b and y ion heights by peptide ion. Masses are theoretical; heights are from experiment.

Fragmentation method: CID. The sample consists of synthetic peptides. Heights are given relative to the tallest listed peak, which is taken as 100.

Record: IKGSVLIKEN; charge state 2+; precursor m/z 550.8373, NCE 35
242.19, 25 <b2>
243.16, 2 <b5²⁺>
262.10, 7 <y2>
299.21, 3 <b3>
308.69, 2 <y5²⁺>
358.22, 2 <y6²⁺>
386.24, 4 <b4>
390.20, 47 <y3>
401.74, 1 <y7²⁺>
420.29, 7 <b8²⁺>
430.25, 1 <y8²⁺>
485.31, 63 <b5>
494.30, 63 <y9²⁺>
503.28, 27 <y4>
598.39, 19 <b6>
616.37, 28 <y5>
711.48, 44 <b7>
715.43, 12 <y6>
802.47, 6 <y7>
839.57, 19 <b8>
859.49, 100 <y8>
968.61, 7 <b9>
987.58, 2 <y9>

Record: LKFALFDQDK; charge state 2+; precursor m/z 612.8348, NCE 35
242.19, 12 <b2>
389.25, 9 <b3>
390.20, 11 <y3>
460.29, 6 <b4>
505.23, 10 <y4>
556.29, 19 <y9²⁺>
573.38, 12 <b5>
652.29, 25 <y5>
720.44, 7 <b6>
765.38, 17 <y6>
835.47, 21 <b7>
836.41, 35 <y7>
963.53, 2 <b8>
983.48, 100 <y8>
1078.56, 7 <b9>

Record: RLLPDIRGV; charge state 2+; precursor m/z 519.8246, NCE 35
270.19, 3 <b2>
383.28, 2 <b3>
432.77, 6 <b7²⁺>
444.29, 98 <y4>
461.29, 1 <b8²⁺>
595.36, 100 <b5>
656.37, 2 <y6>
708.44, 1 <b6>
882.54, 2 <y8>

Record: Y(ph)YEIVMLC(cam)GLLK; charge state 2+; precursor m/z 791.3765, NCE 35
260.20, 2 <y2>
407.10, 46 <b2>
430.30, 5 <y4>
536.14, 14 <b3>
590.33, 24 <y5>
649.23, 32 <b4>
703.42, 34 <y6>
748.30, 59 <b5>
834.46, 100 <y7>
879.34, 21 <b6>
933.53, 80 <y8>
992.42, 15 <b7>
1046.61, 32 <y9>
1152.45, 6 <b8>
1175.65, 13 <y10>
1209.47, 1 <b9>
1322.56, 7 <b10>
1338.72, 2 <y11>
1435.64, 7 <b11>

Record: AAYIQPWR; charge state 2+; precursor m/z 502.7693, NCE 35
175.12, 4 <y1>
306.14, 32 <b3>
350.20, 2 <y5²⁺>
361.20, 2 <y2>
419.23, 48 <b4>
431.73, 95 <y6²⁺>
458.25, 100 <y3>
467.25, 4 <y7²⁺>
547.29, 49 <b5>
586.31, 82 <y4>
644.34, 2 <b6>
699.39, 38 <y5>
830.42, 8 <b7>
862.46, 16 <y6>

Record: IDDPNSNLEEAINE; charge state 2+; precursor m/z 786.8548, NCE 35
262.10, 28 <y2>
344.15, 4 <b3>
375.19, 9 <y3>
446.22, 11 <y4>
555.24, 8 <b5>
575.27, 16 <y5>
642.27, 14 <b6>
704.31, 42 <y6>
756.32, 48 <b7>
817.39, 35 <y7>
869.40, 28 <b8>
931.44, 11 <y8>
998.44, 24 <b9>
1018.47, 6 <y9>
1127.49, 29 <b10>
1198.52, 40 <b11>
1229.56, 4 <y11>
1311.61, 100 <b12>
1425.65, 2 <b13>

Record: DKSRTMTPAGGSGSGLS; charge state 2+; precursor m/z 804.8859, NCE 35
331.16, 1 <b3>
363.19, 1 <y4>
487.26, 4 <b4>
507.24, 2 <y6>
551.77, 2 <b11²⁺>
564.26, 3 <y7>
588.31, 4 <b5>
595.29, 2 <b12²⁺>
621.28, 8 <y8>
623.80, 2 <b13²⁺>
639.81, 2 <y14²⁺>
667.31, 12 <b14²⁺>
683.33, 5 <y15²⁺>
692.32, 5 <y9>
695.82, 17 <b15²⁺>
719.35, 19 <b6>
747.37, 34 <y16²⁺>
752.36, 100 <b16²⁺>
789.37, 55 <y10>
820.40, 19 <b7>
890.42, 13 <y11>
917.45, 2 <b8>
988.49, 19 <b9>
1021.46, 2 <y12>
1045.51, 9 <b10>
1102.53, 7 <b11>
1122.51, 3 <y13>
1189.56, 6 <b12>
1246.58, 3 <b13>
1278.61, 3 <y14>
1333.62, 1 <b14>
1365.64, 7 <y15>

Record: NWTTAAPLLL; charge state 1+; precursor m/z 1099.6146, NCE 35
455.32, 57 <y4>
526.36, 22 <y5>
574.26, 4 <b5>
597.40, 4 <y6>
645.30, 40 <b6>
698.44, 4 <y7>
742.35, 3 <b7>
799.49, 6 <y8>
855.44, 19 <b8>
968.52, 100 <b9>
985.57, 2 <y9>

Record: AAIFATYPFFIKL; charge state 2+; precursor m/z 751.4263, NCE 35
256.17, 3 <b3>
260.20, 46 <y2>
373.28, 7 <y3>
403.23, 8 <b4>
474.27, 8 <b5>
520.35, 9 <y4>
575.32, 12 <b6>
623.85, 4 <y10²⁺>
667.42, 3 <y5>
680.39, 13 <y11²⁺>
685.88, 44 <b12²⁺>
715.91, 2 <y12²⁺>
738.38, 11 <b7>
764.47, 32 <y6>
835.43, 1 <b8>
927.53, 26 <y7>
982.50, 4 <b9>
1028.58, 29 <y8>
1099.62, 21 <y9>
1129.57, 7 <b10>
1242.66, 100 <b11>
1246.69, 11 <y10>
1370.75, 2 <b12>